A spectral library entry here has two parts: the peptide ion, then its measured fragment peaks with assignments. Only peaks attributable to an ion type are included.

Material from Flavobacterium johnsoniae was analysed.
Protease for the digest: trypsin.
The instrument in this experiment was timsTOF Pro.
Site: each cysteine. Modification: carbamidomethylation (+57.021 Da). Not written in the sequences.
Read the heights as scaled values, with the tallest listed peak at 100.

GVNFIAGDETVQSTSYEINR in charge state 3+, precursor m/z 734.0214
  271.141=23 = b3
  289.162=13 = y2
  347.682=13 = y5++
  375.205=10 = int NFI
  390.214=32 = a4
  402.245=40 = y3
  418.207=41 = b4
  485.240=10 = y8++
  503.295=34 = a5
  531.293=82 = b5
  549.267=10 = y9++
  602.327=22 = b6
  694.350=79 = y5
  781.384=100 = y6
  882.431=52 = y7
  883.421=10 = y16-NH3++
  903.418=15 = b9
  969.468=91 = y8
  986.470=39 = b10-H2O
  1004.458=18 = b10
  1079.522=49 = y9-H2O
  1080.500=21 = y9-NH3
  1085.533=9 = b11-H2O
  1097.521=92 = y9
  1426.660=25 = y12
  1651.765=27 = b16-H2O
  1652.768=31 = b16-NH3
  1669.777=48 = b16
  1782.849=48 = y16
Confidence: very strong, 99%

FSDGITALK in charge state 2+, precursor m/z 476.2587
  207.115=3 = a2
  235.108=8 = b2
  331.234=7 = y3
  387.188=4 = int DGIT
  407.161=3 = b4
  432.282=29 = y4
  602.384=30 = y6
  692.322=3 = b7
  717.415=89 = y7
  786.435=21 = y8-H2O
  804.448=100 = y8
Confidence: very strong, 99%

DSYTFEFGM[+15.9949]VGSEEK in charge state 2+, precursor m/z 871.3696
  366.128=23 = b3
  449.161=31 = b4-H2O
  467.172=37 = b4
  549.242=37 = y5
  648.318=54 = y6
  725.282=17 = b6-H2O
  795.363=17 = y7
  852.378=40 = y8
  999.442=100 = y9
  1128.485=33 = y10
Confidence: very strong, 99%